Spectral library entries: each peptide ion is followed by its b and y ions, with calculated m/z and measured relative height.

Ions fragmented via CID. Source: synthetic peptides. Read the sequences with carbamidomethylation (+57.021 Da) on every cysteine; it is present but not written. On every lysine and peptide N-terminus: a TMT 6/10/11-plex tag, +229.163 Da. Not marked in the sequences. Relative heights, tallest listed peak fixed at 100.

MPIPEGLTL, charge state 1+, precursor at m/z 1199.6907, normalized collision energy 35
361.211	14	b1
458.263	11	b2
571.348	100	b3
629.350	78	y6
668.400	1	b4
742.435	2	y7
797.443	48	b5
839.487	65	y8
854.464	23	b6
967.548	62	b7
1068.596	58	b8

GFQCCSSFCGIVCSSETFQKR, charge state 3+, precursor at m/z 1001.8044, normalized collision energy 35
404.256	2	y4 2+
434.260	2	b2
454.779	12	y5 2+
519.301	2	y6 2+
562.319	9	b3
606.333	2	y8 2+
686.348	9	y9 2+
722.349	7	b4
735.882	9	y10 2+
792.424	5	y11 2+
807.504	7	y4
820.935	7	y12 2+
882.380	12	b5
900.950	5	y13 2+
908.552	14	y5
969.412	100	b6
974.485	16	y14 2+
1018.001	2	y15 2+
1037.594	7	y6
1056.444	12	b7
1061.517	9	y16 2+
1124.626	5	y7
1141.532	5	y17 2+
1203.512	12	b8
1211.658	9	y8
1221.547	9	y18 2+
1285.577	5	y19 2+
1359.111	5	y20 2+
1363.543	5	b9
1371.689	16	y9
1415.147	19	b20 2+
1420.565	9	b10
1470.757	7	y10
1533.649	2	b11
1632.717	5	b12
1640.863	2	y12
1792.748	2	b13

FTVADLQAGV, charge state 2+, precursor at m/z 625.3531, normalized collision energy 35
246.145	25	y3
374.203	21	y4
487.287	4	y5
577.355	12	b3
602.314	29	y6
648.392	17	b4
673.352	4	y7
763.419	29	b5
876.503	46	b6
1004.561	100	b7
1075.599	4	b8
1132.620	8	b9

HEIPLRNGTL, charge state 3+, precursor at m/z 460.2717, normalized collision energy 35
248.639	8	b2 2+
290.171	2	y3
305.182	35	b3 2+
353.708	2	b4 2+
367.229	6	b1
385.730	100	y7 2+
404.214	7	y4
410.250	2	b5 2+
442.272	12	y8 2+
488.301	1	b6 2+
496.272	20	b2
545.322	1	b7 2+
560.315	3	y5
573.833	2	b8 2+
609.356	52	b3
624.357	23	b9 2+
673.399	2	y6
770.452	44	y7

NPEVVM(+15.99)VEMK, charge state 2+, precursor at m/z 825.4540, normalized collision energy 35
344.213	100	b1
376.276	59	y1
441.266	4	b2
491.269	1	y6 2+
507.316	67	y2
540.803	3	y7 2+
570.308	56	b3
605.325	1	y8 2+
636.359	47	y3
653.851	28	y9 2+
669.377	70	b4
735.427	35	y4
768.445	88	b5
882.463	39	y5
915.481	20	b6
981.531	34	y6
1014.549	19	b7
1080.599	39	y7
1143.592	28	b8
1209.642	3	y8
1274.632	26	b9
1306.695	87	y9